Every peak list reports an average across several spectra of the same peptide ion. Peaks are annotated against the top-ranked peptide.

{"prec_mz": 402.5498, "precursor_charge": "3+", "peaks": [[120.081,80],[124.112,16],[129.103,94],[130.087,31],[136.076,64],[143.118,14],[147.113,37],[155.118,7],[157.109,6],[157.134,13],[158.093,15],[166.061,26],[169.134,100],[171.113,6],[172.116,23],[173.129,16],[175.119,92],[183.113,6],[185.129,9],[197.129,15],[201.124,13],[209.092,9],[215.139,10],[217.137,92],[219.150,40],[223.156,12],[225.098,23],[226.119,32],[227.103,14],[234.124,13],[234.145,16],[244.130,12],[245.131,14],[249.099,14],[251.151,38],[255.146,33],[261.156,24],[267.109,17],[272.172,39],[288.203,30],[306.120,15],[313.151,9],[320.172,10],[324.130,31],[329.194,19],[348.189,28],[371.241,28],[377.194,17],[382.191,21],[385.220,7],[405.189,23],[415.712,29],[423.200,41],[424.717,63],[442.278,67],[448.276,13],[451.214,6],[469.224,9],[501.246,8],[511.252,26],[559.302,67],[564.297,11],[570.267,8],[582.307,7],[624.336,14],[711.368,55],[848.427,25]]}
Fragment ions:
mz,ion
129.103,y1-H2O
130.087,y1-NH3
136.076,imm(Y)
147.113,y1
217.137,a2
244.130,y2-NH3
245.131,b2
261.156,y2
348.189,y3
382.191,internal-MIH
415.712,y7-H2O++
424.717,y7++
451.214,internal-SLYS
469.224,internal-MIHS
501.246,internal-HSLY
511.252,y4
564.297,b5-H2O
582.307,b5
624.336,y5
711.368,y6
848.427,y7
Suggested sequence: LMIHSLYSNK [0.99]
Calculated monoisotopic mass: 1204.6274 Da | Explained intensity: 37% | Backbone bonds with an ion: 8 of 9 | Protein match: Chaperone protein HtpG (htpG, P0A6Z3) | Protein's organism: Escherichia coli

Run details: The sample is from Escherichia coli. Tandem mass spectra were obtained by HCD.